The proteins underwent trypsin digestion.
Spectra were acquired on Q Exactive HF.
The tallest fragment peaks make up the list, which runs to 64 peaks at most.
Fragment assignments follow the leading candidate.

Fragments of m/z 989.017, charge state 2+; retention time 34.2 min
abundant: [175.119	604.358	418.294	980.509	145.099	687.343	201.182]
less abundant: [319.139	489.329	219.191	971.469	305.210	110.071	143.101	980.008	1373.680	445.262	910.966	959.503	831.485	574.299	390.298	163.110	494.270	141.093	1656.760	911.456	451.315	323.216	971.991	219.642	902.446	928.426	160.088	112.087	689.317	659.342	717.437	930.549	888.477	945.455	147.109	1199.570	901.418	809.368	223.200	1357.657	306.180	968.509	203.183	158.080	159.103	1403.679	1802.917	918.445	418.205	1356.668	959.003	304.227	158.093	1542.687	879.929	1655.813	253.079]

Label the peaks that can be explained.
175.119: y1+, 445.262: y3+, 574.299: y4+, 918.445: y7+, 1373.680: y11+, 687.343: y11++, 418.294: b1+, 489.329: b2+, 604.358: b3+, 717.437: b4+, 831.485: b5+, 930.549: b6+, 1802.917: b13+, 158.093: y1-NH3+, 901.418: y7-NH3+, 1356.668: y11-NH3+, 1542.687: y13-NH3+, 390.298: a1+, 980.008: p-H2O++, 980.509: p-NH3++, 112.087: immonium R-NH3, 305.210: whole tag

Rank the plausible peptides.
[+304.2054]-LADINVENTEENRR (99%)

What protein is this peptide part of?
Fructose-bisphosphate aldolase (C7M84_007123, A0A3R7PR20), residues 163 to 176 (shared; other genes: 1).

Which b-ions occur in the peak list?
b1, b2, b3, b4, b5, b6 and b13.